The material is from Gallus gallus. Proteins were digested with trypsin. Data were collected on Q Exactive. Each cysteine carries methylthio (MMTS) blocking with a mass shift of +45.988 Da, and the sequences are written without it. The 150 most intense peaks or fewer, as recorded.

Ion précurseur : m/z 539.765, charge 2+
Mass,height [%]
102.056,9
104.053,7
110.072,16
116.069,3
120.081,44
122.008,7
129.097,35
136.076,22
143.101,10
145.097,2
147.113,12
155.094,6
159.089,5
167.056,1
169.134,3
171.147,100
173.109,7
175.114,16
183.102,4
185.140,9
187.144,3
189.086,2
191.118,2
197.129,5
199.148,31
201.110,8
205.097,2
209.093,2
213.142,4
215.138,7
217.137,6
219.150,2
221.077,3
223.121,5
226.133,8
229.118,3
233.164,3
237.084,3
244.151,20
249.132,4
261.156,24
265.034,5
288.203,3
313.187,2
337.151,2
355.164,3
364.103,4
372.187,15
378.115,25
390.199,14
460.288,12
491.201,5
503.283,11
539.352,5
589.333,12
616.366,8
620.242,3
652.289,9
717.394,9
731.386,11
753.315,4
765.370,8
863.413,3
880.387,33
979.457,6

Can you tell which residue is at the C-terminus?
K = lysine.

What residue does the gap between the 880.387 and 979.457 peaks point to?
The two peaks differ by 99.070; this matches valine (V), residue mass 99.068.

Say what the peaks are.
m/z 147.113: y(1)
m/z 261.156: y(2)
m/z 390.199: y(3)
m/z 503.283: y(4)
m/z 616.366: y(5)
m/z 731.386: y(6)
m/z 880.387: y(7)
m/z 979.457: y(8)
m/z 372.187: y(3)-H2O
m/z 171.147: a(2)
m/z 378.115: int. CDL
m/z 491.201: int. CDLI
m/z 102.056: immonium E

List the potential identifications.
  VVCDLIENK	almost certain

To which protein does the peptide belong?
Myosin IF (MYO1F, A0A8V1A9E3), residues 453 to 461; the same sequence is also encoded elsewhere (other genes: 1).

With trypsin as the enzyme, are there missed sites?
Zero.

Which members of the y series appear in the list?
y1, y2, y3, y4, y5, y6, y7 and y8.

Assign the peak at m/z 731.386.
m/z 731.386 is assigned as y(6), that is, the last 6 residues (DLIENK), charge 1+.